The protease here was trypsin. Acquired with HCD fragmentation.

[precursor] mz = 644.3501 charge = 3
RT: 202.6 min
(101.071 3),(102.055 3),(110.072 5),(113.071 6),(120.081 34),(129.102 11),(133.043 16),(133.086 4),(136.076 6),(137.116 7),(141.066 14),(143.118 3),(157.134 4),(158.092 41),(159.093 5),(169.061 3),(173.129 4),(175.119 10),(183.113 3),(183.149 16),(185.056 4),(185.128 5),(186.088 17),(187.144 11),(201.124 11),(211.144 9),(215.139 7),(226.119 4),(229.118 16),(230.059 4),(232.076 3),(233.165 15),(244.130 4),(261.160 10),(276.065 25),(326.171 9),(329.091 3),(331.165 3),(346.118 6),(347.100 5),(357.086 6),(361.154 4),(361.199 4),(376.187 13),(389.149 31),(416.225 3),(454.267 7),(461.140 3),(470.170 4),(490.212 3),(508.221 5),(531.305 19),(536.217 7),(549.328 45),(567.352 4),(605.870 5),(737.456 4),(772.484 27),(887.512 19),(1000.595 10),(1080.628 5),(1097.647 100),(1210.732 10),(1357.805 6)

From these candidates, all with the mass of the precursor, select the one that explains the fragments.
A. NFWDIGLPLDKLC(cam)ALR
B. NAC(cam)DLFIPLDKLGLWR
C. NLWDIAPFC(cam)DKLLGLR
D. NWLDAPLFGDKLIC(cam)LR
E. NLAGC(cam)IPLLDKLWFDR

B, peptide NAC(cam)DLFIPLDKLGLWR.

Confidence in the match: 99%
Ions assigned: 120.081 = immonium F; 133.043 = immonium C(cam); 158.092 = a2; 159.093 = immonium W; 169.061 = b2-NH3; 175.119 = y1; 183.149 = internal-IP-CO; 186.088 = b2; 201.124 = internal-DL-CO; 211.144 = internal-IP; 229.118 = internal-DL; 232.076 = internal-AC(cam); 233.165 = internal-LF-CO; 244.130 = internal-DK; 261.160 = internal-LF; 276.065 = internal-C(cam)D; 326.171 = internal-PLD; 329.091 = b3-NH3; 346.118 = b3; 347.100 = internal-AC(cam)D; 361.199 = y2; 376.187 = internal-DLF; 389.149 = internal-C(cam)DL; 454.267 = internal-PLDK; 531.305 = y4; 536.217 = internal-C(cam)DLF; 549.328 = y9^2; 567.352 = internal-PLDKL; 605.870 = y10^2; 772.484 = y6; 887.512 = y7; 1000.595 = y8; 1080.628 = y9-NH3; 1097.647 = y9; 1210.732 = y10; 1357.805 = y11